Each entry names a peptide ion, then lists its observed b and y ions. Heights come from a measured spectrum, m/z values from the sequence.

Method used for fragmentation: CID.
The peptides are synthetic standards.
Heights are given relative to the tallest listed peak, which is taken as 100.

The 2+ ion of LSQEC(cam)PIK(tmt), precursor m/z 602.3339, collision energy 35
picco 329.182 int. 3 (b3)
picco 373.725 int. 5 (y4++)
picco 376.276 int. 28 (y1)
picco 458.225 int. 14 (b4)
picco 489.360 int. 4 (y2)
picco 502.276 int. 13 (y6++)
picco 545.792 int. 7 (y7++)
picco 586.413 int. 100 (y3)
picco 618.255 int. 26 (b5)
picco 715.308 int. 1 (b6)
picco 746.443 int. 28 (y4)
picco 828.392 int. 11 (b7)
picco 875.486 int. 12 (y5)

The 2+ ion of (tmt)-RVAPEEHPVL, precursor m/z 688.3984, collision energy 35
picco 328.223 int. 19 (y3)
picco 386.271 int. 3 (b1)
picco 391.740 int. 3 (b5++)
picco 456.261 int. 15 (b6++)
picco 465.282 int. 4 (y4)
picco 485.340 int. 2 (b2)
picco 524.790 int. 77 (b7++)
picco 556.377 int. 10 (b3)
picco 573.317 int. 38 (b8++)
picco 594.325 int. 6 (y5)
picco 622.851 int. 100 (b9++)
picco 782.472 int. 22 (b5)
picco 820.420 int. 9 (y7)
picco 891.457 int. 3 (y8)
picco 911.515 int. 33 (b6)
picco 990.525 int. 3 (y9)
picco 1048.574 int. 71 (b7)

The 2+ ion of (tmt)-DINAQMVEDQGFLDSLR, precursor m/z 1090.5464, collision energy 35
picco 345.197 int. 32 (b1)
picco 375.235 int. 16 (y3)
picco 458.281 int. 26 (b2)
picco 525.764 int. 3 (y9++)
picco 572.324 int. 21 (b3)
picco 603.346 int. 26 (y5)
picco 643.361 int. 21 (b4)
picco 705.340 int. 3 (y12++)
picco 750.414 int. 5 (y6)
picco 769.369 int. 8 (y13++)
picco 771.420 int. 42 (b5)
picco 804.888 int. 8 (y14++)
picco 807.436 int. 29 (y7)
picco 861.909 int. 18 (y15++)
picco 902.460 int. 66 (b6)
picco 918.451 int. 63 (y16++)
picco 935.495 int. 100 (y8)
picco 1001.529 int. 55 (b7)
picco 1050.521 int. 71 (y9)
picco 1130.571 int. 16 (b8)
picco 1179.564 int. 26 (y10)
picco 1245.598 int. 89 (b9)
picco 1278.632 int. 11 (y11)
picco 1373.657 int. 11 (b10)
picco 1409.673 int. 42 (y12)
picco 1430.678 int. 5 (b11)
picco 1537.732 int. 8 (y13)
picco 1577.747 int. 5 (b12)
picco 1608.769 int. 11 (y14)
picco 1690.831 int. 5 (b13)
picco 1722.812 int. 8 (y15)
picco 1805.858 int. 18 (b14)

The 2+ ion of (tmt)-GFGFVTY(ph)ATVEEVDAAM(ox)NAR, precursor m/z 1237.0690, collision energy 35
picco 360.199 int. 4 (y3)
picco 434.260 int. 16 (b2)
picco 491.282 int. 28 (b3)
picco 507.234 int. 9 (y4)
picco 561.248 int. 3 (y10++)
picco 578.271 int. 11 (y5)
picco 610.782 int. 31 (y11++)
picco 638.350 int. 66 (b4)
picco 649.309 int. 100 (y6)
picco 661.306 int. 1 (y12++)
picco 696.825 int. 1 (y13++)
picco 737.418 int. 83 (b5)
picco 764.336 int. 28 (y7)
picco 818.340 int. 2 (y14++)
picco 838.466 int. 34 (b6)
picco 863.404 int. 31 (y8)
picco 868.863 int. 3 (y15++)
picco 918.398 int. 3 (y16++)
picco 991.932 int. 7 (y17++)
picco 992.447 int. 37 (y9)
picco 1020.443 int. 3 (y18++)
picco 1081.496 int. 27 (b7)
picco 1093.977 int. 13 (y19++)
picco 1121.489 int. 66 (y10)
picco 1152.533 int. 60 (b8)
picco 1220.558 int. 32 (y11)
picco 1253.581 int. 17 (b9)
picco 1321.605 int. 29 (y12)
picco 1352.649 int. 40 (b10)
picco 1392.642 int. 21 (y13)
picco 1481.692 int. 44 (b11)
picco 1610.734 int. 36 (b12)
picco 1635.672 int. 10 (y14)
picco 1709.802 int. 34 (b13)
picco 1736.720 int. 31 (y15)
picco 1824.829 int. 97 (b14)
picco 1835.788 int. 16 (y16)
picco 1895.867 int. 14 (b15)
picco 1966.904 int. 15 (b16)
picco 1982.857 int. 4 (y17)

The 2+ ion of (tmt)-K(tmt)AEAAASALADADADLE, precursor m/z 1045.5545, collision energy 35
picco 579.848 int. 14 (b8++)
picco 587.428 int. 3 (b1)
picco 636.390 int. 12 (b9++)
picco 658.465 int. 2 (b2)
picco 671.908 int. 12 (b10++)
picco 729.422 int. 32 (b11++)
picco 764.940 int. 10 (b12++)
picco 787.508 int. 5 (b3)
picco 822.454 int. 52 (b13++)
picco 857.972 int. 9 (b14++)
picco 858.545 int. 9 (b4)
picco 915.486 int. 100 (b15++)
picco 929.582 int. 6 (b5)
picco 932.421 int. 1 (y9)
picco 972.028 int. 28 (b16++)
picco 1000.619 int. 8 (b6)
picco 1087.651 int. 5 (b7)
picco 1158.688 int. 7 (b8)
picco 1271.772 int. 10 (b9)
picco 1342.809 int. 7 (b10)
picco 1457.836 int. 4 (b11)
picco 1528.874 int. 2 (b12)

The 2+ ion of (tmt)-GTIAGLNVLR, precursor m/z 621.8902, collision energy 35
picco 175.119 int. 6 (y1)
picco 287.192 int. 12 (b1)
picco 288.203 int. 5 (y2)
picco 387.271 int. 6 (y3)
picco 388.239 int. 30 (b2)
picco 478.798 int. 32 (y9++)
picco 501.323 int. 43 (b3)
picco 572.361 int. 48 (b4)
picco 614.398 int. 10 (y5)
picco 629.382 int. 49 (b5)
picco 671.420 int. 37 (y6)
picco 742.466 int. 96 (b6)
picco 855.541 int. 39 (y8)
picco 856.509 int. 100 (b7)
picco 955.577 int. 82 (b8)
picco 956.589 int. 37 (y9)
picco 1068.661 int. 67 (b9)